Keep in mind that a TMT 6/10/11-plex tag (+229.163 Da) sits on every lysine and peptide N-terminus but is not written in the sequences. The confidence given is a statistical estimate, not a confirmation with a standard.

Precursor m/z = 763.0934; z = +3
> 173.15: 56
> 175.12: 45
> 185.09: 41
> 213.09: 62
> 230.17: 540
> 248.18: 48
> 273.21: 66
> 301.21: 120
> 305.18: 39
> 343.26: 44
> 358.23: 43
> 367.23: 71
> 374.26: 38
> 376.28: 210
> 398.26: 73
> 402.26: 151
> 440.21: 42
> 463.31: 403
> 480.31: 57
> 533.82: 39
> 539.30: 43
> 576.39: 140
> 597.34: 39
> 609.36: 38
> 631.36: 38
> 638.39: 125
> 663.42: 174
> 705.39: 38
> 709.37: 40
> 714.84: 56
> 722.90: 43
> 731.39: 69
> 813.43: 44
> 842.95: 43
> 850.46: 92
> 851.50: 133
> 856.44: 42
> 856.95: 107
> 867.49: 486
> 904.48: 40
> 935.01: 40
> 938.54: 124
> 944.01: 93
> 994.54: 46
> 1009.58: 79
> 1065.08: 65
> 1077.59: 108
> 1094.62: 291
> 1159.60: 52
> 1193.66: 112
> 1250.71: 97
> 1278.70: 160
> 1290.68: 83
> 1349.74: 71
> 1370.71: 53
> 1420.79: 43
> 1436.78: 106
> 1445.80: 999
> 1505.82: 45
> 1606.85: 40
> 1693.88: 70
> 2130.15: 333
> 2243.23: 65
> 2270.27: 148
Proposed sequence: ATPRPDLNPSASSTSISK
Posterior probability: 0.99
Modified residues: only the fixed ones
Precursor mass error: -0.1 ppm
Explained intensity: 60%
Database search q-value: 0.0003
From protein: Treacle ribosome biosis factor 1 (TCOF1, A0A8C0M5L2)
Taxon: Canis lupus
Residues the ladder does not order: P3-D6, L7-N8, P9-S10, S13-T14
Labelled peaks: 230.17 is whole tag | 867.49 is b6 | 463.31 is y2 | 1094.62 is b8 | 376.28 is y1 | 663.42 is y4 | 1278.70 is b10 | 402.26 is b2 | 576.39 is y3 | 851.50 is y6 | 638.39 is b4-NH3 | 938.54 is y7 | 301.21 is b1 | 1193.66 is y10 | 1077.59 is b8-NH3 | 1436.78 is b12 | 1250.71 is a10 | 850.46 is b6-NH3 | 1290.68 is y11-NH3 | 1009.58 is y8 | 1349.74 is b11 | 1693.88 is b15-H2O | 273.21 is a1 | 213.09 is int(PD) | 1420.79 is y12 | 539.30 is b8-NH3²⁺ | 440.21 is int(PDLN) | 856.44 is b15²⁺ | 185.09 is int(PS) | 1606.85 is b14-H2O | 904.48 is b16-NH3²⁺ | 597.34 is y10²⁺ | 374.26 is a2

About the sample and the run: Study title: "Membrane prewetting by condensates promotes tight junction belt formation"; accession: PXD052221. Origin (species): Canis lupus familiaris. Recorded for this sample: strain: MDCK-II. Enzyme used for proteolysis: trypsin. Measurements were performed with Orbitrap Fusion Lumos as the instrument.